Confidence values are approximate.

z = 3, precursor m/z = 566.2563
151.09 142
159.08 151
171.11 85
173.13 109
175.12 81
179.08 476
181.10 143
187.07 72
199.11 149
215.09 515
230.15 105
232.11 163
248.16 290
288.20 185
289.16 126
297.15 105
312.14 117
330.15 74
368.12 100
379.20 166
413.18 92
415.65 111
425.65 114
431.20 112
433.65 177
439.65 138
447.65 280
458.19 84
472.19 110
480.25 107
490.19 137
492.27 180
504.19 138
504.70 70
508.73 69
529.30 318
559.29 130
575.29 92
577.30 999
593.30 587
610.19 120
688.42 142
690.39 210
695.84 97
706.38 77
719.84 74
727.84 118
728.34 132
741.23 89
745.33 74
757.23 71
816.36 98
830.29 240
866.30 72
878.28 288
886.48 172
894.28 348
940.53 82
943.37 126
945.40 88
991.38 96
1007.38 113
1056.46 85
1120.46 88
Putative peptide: C(pyrocam)VDDHM(ox)HLIPTMTK
Confidence: fair
Explained peaks: internal-PT-CO 171.11, y3-H2O++ 181.10, internal-PT 199.11, a2 215.09, y2-H2O 230.15, y4-NH3++ 232.11, y2 248.16, y5++ 289.16, internal-PTM-H2O 312.14, internal-PTM 330.15, internal-DDH 368.12, y3 379.20, internal-PTMT 431.20, b7++ 447.65, y4 480.25, b8++ 504.19, y5-H2O 559.29, y5 577.30, b5 610.19, y6 690.39, y12-CH4SO++ 695.84, y12++ 727.84, y12++ iso1 728.34, b6 757.23, b7-CH4SO 830.29, a7 866.30, b7 894.28, y8 940.53, b8-CH4SO 943.37, b8 1007.38, b9-CH4SO 1056.46, b9 1120.46

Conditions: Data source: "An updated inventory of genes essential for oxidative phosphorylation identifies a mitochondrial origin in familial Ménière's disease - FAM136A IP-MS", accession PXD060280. Sample species: Homo sapiens. Digest: trypsin. Setup: Orbitrap Exploris 480, HCD.